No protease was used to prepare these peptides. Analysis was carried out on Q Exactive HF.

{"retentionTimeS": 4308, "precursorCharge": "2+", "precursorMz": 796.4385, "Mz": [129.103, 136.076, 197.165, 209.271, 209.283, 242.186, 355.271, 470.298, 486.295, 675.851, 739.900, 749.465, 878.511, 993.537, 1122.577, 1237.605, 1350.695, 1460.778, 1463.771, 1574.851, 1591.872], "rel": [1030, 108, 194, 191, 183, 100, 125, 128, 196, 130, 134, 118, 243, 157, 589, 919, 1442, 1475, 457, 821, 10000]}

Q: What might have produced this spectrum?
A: KLLDEDEIRGYKL (prob. 0.99)

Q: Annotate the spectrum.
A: 749.465 y6; 878.511 y7; 993.537 y8; 1122.577 y9; 1237.605 y10; 1350.695 y11; 675.851 y11^2; 1463.771 y12; 242.186 b2; 355.271 b3; 470.298 b4; 1460.778 b12; 1591.872 precursor; 136.076 immonium Y

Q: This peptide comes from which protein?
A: 17S U2 SnRNP complex component HTATSF1 (HTATSF1, O43719), residues 199 to 211.

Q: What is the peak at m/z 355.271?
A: The ion b3 accounts for m/z 355.271: the first 3 residues (KLL), charge 1+.

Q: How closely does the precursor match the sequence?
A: Referenced to the computed m/z of 796.4381, the error is +0.5 ppm.

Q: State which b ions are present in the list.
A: b2, b3, b4 and b12.